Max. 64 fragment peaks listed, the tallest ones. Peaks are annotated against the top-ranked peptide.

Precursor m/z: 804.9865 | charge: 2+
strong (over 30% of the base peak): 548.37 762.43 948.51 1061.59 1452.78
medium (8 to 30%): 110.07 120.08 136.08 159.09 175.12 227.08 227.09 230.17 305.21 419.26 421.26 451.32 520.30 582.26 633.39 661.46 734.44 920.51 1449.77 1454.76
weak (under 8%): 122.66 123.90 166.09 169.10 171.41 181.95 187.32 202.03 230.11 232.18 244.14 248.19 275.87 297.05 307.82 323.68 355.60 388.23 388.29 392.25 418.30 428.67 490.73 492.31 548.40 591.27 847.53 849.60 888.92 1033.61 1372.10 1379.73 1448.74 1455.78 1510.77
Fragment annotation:
451.32	y1 +K(+304.21)
548.37	y2 +P
661.46	y3 +L
847.53	y4 +W
419.26	b1 +(+304.21)-N
520.30	b2 +T
633.39	b3 +L
762.43	b4 +E
948.51	b5 +W
1061.59	b6 +L
492.31	a2
734.44	a4
920.51	a5
159.09	Imm-W
305.21	whole tag
Peptide: (+304.21)-NTLEWLPK(+304.21) (prob. 99%)
Modified residues: a TMTpro tag on the N-terminus and a TMTpro tag on K8; Monoisotopic mass: 1607.9532 Da; Mass error: +3.2 ppm; Precursor neutral mass: 1607.958 Da

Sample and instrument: For digestion, trypsin was used. The experiment used Orbitrap Exploris 480 as its mass spectrometer. These are deconvoluted peaks, so an ion of higher charge, the precursor included, can appear at its 1+ m/z.